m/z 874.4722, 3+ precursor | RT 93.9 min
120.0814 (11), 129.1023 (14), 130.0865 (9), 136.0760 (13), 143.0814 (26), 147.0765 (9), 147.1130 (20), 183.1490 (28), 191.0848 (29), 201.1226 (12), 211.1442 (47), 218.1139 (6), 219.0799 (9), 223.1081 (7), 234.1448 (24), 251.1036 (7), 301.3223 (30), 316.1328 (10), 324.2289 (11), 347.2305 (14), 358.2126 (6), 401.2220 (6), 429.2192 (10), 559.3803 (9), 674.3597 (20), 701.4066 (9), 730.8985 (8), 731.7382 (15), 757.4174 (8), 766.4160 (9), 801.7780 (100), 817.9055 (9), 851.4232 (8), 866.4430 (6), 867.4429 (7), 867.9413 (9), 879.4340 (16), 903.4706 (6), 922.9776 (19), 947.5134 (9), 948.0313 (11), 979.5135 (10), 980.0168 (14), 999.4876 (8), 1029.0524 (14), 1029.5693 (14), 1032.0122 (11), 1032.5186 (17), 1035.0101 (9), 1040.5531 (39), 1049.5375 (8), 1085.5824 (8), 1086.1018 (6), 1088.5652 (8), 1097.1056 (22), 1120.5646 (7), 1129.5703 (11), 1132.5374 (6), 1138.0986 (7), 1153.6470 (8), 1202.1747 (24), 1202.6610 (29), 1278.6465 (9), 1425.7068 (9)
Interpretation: SMPLIGEHQVEDRQLITDLVISK
Reliability: 99%
Could also be: none in contention
Modified residues: none | Calculated monoisotopic mass: 2620.3894 Da | Precursor mass error: +2.0 ppm | Share of listed intensity explained: 47% | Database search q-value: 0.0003 | From protein: Synapsin-2 (Syn2, Q64332) | Position in protein: 392-414 | Measured neutral mass: 2620.395 Da | Peptide ends: one end was not made by the enzyme | Residues the ladder does not order: S1-M2, G6-E7, H8-L15, I16-D18
Interpreted peaks:
120.0814 11 ?
129.1023 14 y1-H2O
130.0865 9 y1-NH3
136.0760 13 ?
143.0814 26 ?
147.0765 9 ?
147.1130 20 y1
183.1490 28 ?
191.0848 29 a2
201.1226 12 ?
211.1442 47 ?
218.1139 6 ?
219.0799 9 b2
223.1081 7 ?
234.1448 24 y2
251.1036 7 ?
301.3223 30 ?
316.1328 10 b3
324.2289 11 int PLI
347.2305 14 y3
358.2126 6 ?
401.2220 6 a4
429.2192 10 b4
559.3803 9 y5
674.3597 20 ?
701.4066 9 ?
730.8985 8 ?
731.7382 15 ?
757.4174 8 ?
766.4160 9 ?
801.7780 100 y21^3
817.9055 9 ?
851.4232 8 ?
866.4430 6 ?
867.4429 7 b15^2
867.9413 9 b15^2 M+1
879.4340 16 ?
903.4706 6 ?
922.9776 19 ?
947.5134 9 y16^2
948.0313 11 ?
979.5135 10 ?
980.0168 14 ?
999.4876 8 ?
1029.0524 14 ?
1029.5693 14 ?
1032.0122 11 b18^2
1032.5186 17 b18^2 M+1
1035.0101 9 ?
1040.5531 39 y18^2
1049.5375 8 ?
1085.5824 8 ?
1086.1018 6 ?
1088.5652 8 b19^2
1097.1056 22 y19^2
1120.5646 7 ?
1129.5703 11 b20-NH3^2
1132.5374 6 ?
1138.0986 7 b20^2
1153.6470 8 y20^2
1202.1747 24 y21^2
1202.6610 29 ?
1278.6465 9 ?
1425.7068 9 ?

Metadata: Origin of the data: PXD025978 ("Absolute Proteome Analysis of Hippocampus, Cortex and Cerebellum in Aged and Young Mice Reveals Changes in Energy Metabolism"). Sample source (organism): Mus musculus. Protein cleavage by trypsin. Which instrument and fragmentation? Q Exactive HF and HCD.